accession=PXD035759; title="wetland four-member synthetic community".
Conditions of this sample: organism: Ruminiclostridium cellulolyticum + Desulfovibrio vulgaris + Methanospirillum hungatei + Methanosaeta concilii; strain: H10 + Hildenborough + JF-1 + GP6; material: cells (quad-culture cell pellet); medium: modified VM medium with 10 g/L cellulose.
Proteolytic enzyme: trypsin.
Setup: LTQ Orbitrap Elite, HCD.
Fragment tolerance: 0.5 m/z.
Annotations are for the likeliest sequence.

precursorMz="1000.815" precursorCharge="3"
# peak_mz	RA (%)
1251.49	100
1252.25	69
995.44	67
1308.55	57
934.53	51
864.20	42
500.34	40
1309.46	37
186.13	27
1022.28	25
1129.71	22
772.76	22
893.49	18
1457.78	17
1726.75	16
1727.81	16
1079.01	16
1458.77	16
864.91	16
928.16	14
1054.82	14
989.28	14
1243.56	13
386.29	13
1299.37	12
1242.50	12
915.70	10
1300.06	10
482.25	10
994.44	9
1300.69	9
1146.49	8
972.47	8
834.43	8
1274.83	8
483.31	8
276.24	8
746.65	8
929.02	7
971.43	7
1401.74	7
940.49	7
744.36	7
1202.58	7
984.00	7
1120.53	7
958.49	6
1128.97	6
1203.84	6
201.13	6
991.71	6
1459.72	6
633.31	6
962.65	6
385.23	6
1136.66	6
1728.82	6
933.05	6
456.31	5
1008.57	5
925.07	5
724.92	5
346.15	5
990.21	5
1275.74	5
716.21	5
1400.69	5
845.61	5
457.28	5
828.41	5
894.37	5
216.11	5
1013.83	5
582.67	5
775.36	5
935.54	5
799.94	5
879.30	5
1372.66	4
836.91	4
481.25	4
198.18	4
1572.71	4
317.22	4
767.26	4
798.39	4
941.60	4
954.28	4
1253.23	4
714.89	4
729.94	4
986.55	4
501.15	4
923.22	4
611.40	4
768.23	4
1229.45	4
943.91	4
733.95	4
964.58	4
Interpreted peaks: y2 276.24; y5 633.31; y5^2 317.22; y7 893.49; y8 1008.57; y9 1136.66; y12 1457.78; y13 1572.71; y15 1726.75; y15^2 864.20; y16^2 928.16; y18^2 1022.28; y19^2 1079.01; y21^2 1202.58; y22^2 1251.49; y22^3 834.43; y23^2 1308.55; y25^3 934.53; b2 201.13; b4 386.29; b5 500.34; b7 744.36; b8 845.61; b9 958.49; b11 1146.49; b12 1274.83; b14^2 714.89; b15^2 772.76; b18^2 933.05; b20^2 1054.82; b5-H2O 482.25; b9-H2O 940.49; y22-H2O^2 or y22-NH3^2 1242.50; b5+i 501.15; y7+i 894.37; b12+i 1275.74; y12+i 1458.77; y15+i 1727.81
Plausible peptides:
1) AEGKNPFTLTSKPGDGTYQDFLNNETR | firm, 99%
Chemical formula: C130H198N36O46
Theoretical neutral mass: 2999.4261 Da
Bond coverage: 16 of 26
Organism: Ruminiclostridium cellulolyticum
Neutral mass: 2999.423 Da
Order taken from the database: A1-E2, G3-K4, T10-S11, P13-G14, G16-Y18, F21-L22, N23-E25, T26-R27